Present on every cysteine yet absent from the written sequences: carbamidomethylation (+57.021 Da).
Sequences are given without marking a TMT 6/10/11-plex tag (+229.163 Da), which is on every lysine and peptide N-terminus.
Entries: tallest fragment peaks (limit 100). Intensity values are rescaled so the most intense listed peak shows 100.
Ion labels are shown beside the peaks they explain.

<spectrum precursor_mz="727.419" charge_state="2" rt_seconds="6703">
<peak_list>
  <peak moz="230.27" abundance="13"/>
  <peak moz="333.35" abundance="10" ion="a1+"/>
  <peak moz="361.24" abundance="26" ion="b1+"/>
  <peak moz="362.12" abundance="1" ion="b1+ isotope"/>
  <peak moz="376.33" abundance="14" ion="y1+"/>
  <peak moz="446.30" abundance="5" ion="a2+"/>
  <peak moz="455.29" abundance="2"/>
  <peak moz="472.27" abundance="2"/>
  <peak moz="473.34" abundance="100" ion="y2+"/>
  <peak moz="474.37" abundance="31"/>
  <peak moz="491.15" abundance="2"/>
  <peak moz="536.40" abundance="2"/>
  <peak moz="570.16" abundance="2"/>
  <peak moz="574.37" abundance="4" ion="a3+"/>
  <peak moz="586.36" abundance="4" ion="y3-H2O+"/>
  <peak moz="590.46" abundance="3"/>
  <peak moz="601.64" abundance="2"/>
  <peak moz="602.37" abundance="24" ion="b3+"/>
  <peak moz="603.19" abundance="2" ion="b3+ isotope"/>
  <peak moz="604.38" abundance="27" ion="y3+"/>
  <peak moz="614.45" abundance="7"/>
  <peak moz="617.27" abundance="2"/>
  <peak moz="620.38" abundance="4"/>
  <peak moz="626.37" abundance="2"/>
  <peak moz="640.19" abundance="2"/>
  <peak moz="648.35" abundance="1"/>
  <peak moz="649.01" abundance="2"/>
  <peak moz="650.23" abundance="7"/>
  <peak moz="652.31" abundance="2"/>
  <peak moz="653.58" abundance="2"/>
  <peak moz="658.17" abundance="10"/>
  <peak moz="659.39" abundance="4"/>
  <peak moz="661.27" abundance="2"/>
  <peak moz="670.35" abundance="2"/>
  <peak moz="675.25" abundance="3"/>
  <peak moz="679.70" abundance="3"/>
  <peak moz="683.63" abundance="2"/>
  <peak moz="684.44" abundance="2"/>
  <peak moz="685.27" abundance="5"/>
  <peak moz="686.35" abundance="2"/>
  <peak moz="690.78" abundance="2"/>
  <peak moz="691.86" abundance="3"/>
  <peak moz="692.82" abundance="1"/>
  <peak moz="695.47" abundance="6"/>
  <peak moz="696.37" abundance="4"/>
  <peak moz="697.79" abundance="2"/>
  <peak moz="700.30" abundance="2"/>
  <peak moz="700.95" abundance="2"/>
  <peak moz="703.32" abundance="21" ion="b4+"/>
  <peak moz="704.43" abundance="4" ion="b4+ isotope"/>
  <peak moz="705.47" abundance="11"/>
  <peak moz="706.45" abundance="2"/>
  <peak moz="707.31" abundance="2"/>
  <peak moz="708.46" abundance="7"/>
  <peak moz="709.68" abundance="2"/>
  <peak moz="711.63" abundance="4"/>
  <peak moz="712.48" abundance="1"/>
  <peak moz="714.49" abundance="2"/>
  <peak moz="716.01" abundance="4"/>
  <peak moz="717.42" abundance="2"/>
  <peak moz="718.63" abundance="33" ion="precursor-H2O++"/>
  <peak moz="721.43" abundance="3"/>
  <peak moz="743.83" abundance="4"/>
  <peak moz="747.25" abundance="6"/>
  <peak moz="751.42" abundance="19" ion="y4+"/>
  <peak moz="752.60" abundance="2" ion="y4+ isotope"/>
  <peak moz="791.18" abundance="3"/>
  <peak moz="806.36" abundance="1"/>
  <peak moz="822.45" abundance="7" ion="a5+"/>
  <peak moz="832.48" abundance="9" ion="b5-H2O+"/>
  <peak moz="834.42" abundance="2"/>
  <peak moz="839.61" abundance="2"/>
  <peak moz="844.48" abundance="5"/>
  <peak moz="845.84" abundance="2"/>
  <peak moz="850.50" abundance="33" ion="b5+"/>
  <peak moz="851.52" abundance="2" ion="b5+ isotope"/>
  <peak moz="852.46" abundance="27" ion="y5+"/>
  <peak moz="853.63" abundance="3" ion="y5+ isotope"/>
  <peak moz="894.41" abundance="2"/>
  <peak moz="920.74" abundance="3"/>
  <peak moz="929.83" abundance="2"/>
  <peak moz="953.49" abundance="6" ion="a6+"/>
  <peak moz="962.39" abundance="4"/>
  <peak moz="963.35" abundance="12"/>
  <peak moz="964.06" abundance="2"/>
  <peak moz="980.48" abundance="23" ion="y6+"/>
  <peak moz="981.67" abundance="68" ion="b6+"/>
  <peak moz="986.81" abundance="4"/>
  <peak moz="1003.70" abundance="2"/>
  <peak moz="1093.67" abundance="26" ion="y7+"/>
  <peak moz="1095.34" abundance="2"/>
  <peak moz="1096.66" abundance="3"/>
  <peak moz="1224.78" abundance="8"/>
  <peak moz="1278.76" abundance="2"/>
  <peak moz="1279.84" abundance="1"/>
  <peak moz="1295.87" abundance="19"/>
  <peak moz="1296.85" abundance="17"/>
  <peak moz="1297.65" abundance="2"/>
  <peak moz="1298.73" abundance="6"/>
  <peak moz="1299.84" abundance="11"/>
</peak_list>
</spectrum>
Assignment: MIQTFMPK (99%)
Mods: only the fixed ones; Theoretical neutral mass: 1452.8239 Da; Backbone bonds with an ion: 7 of 7; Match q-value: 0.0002; Neutral mass: 1452.823 Da; Order not fixed by the main ion series: none

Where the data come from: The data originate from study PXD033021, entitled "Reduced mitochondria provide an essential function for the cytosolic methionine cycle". Organism of origin: Paratrimastix pyriformis. Conditions of this sample: material: cells; tmt channels: differential centrifugation subcellular fractions (LOPIT). Digest: trypsin. Spectra were recorded on Orbitrap Fusion using CID fragmentation. Expect fragment mass errors of up to 0.5 m/z.